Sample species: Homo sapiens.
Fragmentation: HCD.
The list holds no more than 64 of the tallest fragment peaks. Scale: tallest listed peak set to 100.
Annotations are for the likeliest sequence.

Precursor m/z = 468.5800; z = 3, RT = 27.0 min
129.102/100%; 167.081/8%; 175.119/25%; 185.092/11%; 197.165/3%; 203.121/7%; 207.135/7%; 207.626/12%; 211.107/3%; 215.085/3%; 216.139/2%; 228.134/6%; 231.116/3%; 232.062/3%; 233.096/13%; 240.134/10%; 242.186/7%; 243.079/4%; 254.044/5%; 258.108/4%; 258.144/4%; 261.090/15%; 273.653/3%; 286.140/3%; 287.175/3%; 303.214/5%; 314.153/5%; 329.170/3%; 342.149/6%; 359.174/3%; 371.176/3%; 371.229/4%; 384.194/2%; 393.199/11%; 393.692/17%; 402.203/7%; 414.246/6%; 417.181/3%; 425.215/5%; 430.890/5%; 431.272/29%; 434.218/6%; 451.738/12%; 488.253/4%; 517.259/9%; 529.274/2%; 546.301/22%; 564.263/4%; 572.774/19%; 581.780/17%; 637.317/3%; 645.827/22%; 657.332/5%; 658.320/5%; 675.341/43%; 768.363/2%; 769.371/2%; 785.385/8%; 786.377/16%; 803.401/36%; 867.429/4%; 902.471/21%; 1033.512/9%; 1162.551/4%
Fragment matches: 675.34 y5; 803.40 y6; 431.27 y3; 175.12 y1; 546.30 y4; 645.83 y10^2+; 902.47 y7; 572.77 y9-H2O^2+; 393.69 y6-NH3^2+; 581.78 y9^2+; 786.38 y6-NH3; 261.09 internal EM; 233.10 internal EM-CO; 207.63 y3-NH3^2+; 451.74 y7^2+; 393.20 y6-H2O^2+; 240.13 internal KE-H2O; 517.26 y8^2+; 1033.51 y8; 785.39 y6-H2O; 203.12 internal MV-CO; 242.19 b2; 402.20 y6^2+; 228.13 internal VQ; 414.25 y3-NH3; 657.33 y5-H2O; 303.21 y2; 430.89 y10^3+; 658.32 y5-NH3; 243.08 internal EM-H2O; 1162.55 y9; 488.25 internal KEMV; 258.14 internal KE; 258.11 internal QE; 371.23 b3; 329.17 y5-H2O^2+; 637.32 y10-NH3^2+; 231.12 internal MV; 273.65 y4^2+; 359.17 internal MVQ; 529.27 y4-NH3; 216.14 y3^2+
Rank 1: IKEMVQEDQKR (0.99)
Modified residues: none
Calculated monoisotopic mass: 1402.7238 Da
Mass error: -4.0 ppm
Bond coverage: 10 of 10
Organism: Homo sapiens
Neutral mass: 1402.718 Da
Stretches of unproven order: none